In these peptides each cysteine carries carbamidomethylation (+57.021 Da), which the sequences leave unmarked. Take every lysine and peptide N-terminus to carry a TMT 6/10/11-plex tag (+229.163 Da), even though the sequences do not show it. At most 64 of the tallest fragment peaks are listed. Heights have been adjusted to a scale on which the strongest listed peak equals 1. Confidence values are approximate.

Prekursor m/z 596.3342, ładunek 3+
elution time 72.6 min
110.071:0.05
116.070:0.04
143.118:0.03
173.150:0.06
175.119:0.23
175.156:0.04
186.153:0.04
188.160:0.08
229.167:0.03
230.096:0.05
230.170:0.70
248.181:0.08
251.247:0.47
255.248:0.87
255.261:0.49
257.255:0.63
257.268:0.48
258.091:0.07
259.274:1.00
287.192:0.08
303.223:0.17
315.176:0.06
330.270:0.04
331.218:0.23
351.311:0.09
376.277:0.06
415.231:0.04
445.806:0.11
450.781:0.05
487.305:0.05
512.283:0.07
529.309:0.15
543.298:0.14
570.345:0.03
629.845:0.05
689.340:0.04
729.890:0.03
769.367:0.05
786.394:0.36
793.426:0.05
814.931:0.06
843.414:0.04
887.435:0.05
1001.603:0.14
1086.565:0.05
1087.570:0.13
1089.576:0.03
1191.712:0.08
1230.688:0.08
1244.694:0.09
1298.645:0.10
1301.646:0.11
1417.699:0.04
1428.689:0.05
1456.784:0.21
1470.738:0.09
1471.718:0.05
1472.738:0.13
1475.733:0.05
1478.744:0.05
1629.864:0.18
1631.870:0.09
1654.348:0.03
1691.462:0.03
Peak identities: 175.119 -> y1 | 230.170 -> whole tag | 303.223 -> a1 | 331.218 -> b1 | 415.231 -> y4-NH3 | 450.781 -> b4++ | 512.283 -> y5-NH3 | 529.309 -> y5 | 543.298 -> b3 | 570.345 -> internal PDK | 629.845 -> b7++ | 689.340 -> y6 | 769.367 -> y7-NH3 | 786.394 -> y7 | 887.435 -> y8 | 1001.603 -> b5 | 1244.694 -> y9 | 1456.784 -> y11
Shortlist:
1) TPDKTPCPSGLR - 99%
PTMs: only the fixed ones
Calculated monoisotopic mass: 1785.9813 Da
Intensity explained: 30%
Bond coverage: 7 of 11
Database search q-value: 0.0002
Source protein: Uncharacterized protein (MGAL_10B088874, A0A8B6CMI3)
Residues: 95-106
Measured neutral mass: 1785.981 Da
Order not fixed by the main ion series: P2-D3, P8-L11

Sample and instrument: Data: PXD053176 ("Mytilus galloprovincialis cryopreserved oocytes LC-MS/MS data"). Organism(s): Mytilus galloprovincialis. Recorded for this sample: material: oocytes; multiplexed conditions: seawater control, DMSO 1.5 M, ethylene glycol 1.5 M, each cryoprotectant with flash freezing or monitored slow freezing; fraction: 6. Protein digestion was performed with trypsin. Recorded on LTQ Orbitrap Elite.